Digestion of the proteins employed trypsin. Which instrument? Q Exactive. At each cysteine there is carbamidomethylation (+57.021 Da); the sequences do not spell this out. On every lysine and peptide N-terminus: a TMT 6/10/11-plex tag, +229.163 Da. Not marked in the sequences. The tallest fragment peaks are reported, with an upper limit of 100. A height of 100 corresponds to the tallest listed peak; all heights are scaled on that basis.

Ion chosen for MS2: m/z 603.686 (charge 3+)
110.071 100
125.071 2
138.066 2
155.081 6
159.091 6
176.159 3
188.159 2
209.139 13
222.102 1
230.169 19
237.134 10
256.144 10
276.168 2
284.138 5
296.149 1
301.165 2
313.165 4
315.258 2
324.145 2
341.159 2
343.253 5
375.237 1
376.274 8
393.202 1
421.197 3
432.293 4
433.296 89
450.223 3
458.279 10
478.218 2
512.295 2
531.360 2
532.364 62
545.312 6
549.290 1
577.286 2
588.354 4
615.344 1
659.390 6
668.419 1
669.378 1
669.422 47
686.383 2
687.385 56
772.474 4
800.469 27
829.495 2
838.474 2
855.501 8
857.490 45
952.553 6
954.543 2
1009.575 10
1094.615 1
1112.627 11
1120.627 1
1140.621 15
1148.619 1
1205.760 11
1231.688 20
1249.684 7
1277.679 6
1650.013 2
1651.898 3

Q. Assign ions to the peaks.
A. y1 at 376.274, y2 at 433.296, y3 at 532.364, y4 at 669.422, y5 at 855.501, y6 at 952.553, y7 at 1009.575, b1 at 343.253, b2 at 458.279, b3 at 545.312, b5 at 687.385, b6 at 800.469, b7 at 857.490, b8 at 954.543, b9 at 1140.621, b10 at 1277.679, y5-NH3 at 838.474, b5-H2O at 669.378, a1 at 315.258, a5 at 659.390, a6 at 772.474, a7 at 829.495, a9 at 1112.627, a10 at 1249.684, GP internal at 155.081, HV-CO internal at 209.139, HV internal at 237.134, PW-CO internal at 256.144, PW internal at 284.138, WH-CO internal at 296.149, WH internal at 324.145, GPW internal at 341.159, PWH internal at 421.197, GPWH internal at 478.218, PWHVG internal at 577.286, imm H at 110.071, imm W at 159.091, cleaved tag at 230.169

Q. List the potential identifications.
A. {"LDSAAIGPWHVGK": "99%"}

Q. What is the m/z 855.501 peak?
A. The identity of the m/z 855.501 peak is y5: the last 5 residues (WHVGK), charge 1+.